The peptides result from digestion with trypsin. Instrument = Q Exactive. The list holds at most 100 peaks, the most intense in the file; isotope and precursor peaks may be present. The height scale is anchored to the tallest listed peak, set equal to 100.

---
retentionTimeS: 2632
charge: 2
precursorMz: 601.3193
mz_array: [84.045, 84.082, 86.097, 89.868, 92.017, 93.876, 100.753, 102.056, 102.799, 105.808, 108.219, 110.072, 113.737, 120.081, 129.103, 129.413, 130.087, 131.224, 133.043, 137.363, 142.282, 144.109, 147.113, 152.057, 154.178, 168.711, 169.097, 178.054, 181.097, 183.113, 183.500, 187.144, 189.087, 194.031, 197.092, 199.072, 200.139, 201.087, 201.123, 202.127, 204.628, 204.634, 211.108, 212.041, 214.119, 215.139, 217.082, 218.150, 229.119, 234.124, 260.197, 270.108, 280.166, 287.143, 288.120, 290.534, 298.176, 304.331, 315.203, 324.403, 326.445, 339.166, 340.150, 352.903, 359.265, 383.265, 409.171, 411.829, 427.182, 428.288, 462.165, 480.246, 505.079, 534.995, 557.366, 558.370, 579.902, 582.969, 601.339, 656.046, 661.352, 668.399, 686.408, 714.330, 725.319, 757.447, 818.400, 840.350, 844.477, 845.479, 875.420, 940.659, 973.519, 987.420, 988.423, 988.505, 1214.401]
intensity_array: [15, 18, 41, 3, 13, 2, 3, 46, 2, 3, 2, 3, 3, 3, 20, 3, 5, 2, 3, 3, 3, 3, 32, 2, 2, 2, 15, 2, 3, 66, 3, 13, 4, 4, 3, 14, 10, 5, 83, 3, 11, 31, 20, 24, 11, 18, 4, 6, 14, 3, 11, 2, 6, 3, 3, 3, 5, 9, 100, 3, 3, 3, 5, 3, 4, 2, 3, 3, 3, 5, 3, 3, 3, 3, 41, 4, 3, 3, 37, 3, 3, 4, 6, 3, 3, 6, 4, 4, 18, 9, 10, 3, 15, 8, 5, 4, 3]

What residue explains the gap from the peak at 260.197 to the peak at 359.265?
They sit 99.068 apart, and that matches valine (V) (residue mass 99.068).

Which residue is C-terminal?
Lysine, symbol K.

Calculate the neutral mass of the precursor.
Computed: 1200.624 Da. Method: (m/z − 1.00728) × 2.

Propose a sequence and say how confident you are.
EVESAEPTVLK
How sure: firm, 99%
Competing matches: nothing close

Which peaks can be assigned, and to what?
201.123 is a2+, 102.056 is a1+, 86.097 is imm(L/I), 557.366 is y5+, 147.113 is y1+, 129.103 is y1-H2O+, 211.108 is b2-H2O+, 84.082 is imm(K-NH3), 844.477 is y8+, 973.519 is y9+, 84.045 is imm(E-H2O), 229.119 is b2+, 260.197 is y2+, 845.479 is y8+ isotope, 686.408 is y6+, 757.447 is y7+, 280.166 is int(PTV-H2O), 130.087 is y1-NH3+, 340.150 is b3-H2O+, 298.176 is int(PTV), 558.370 is y5+ isotope, 668.399 is y6-H2O+, 359.265 is y3+, 202.127 is a2+ isotope, 288.120 is int(ESA), 427.182 is b4-H2O+, 270.108 is int(ESA-H2O)

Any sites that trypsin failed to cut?
Missed sites: 0.

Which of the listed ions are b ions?
b2.

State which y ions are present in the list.
y1, y2, y3, y5, y6, y7, y8 and y9.

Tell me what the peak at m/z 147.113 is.
You are looking at y1+ at m/z 147.113, which corresponds to the last residue (K), charge 1+.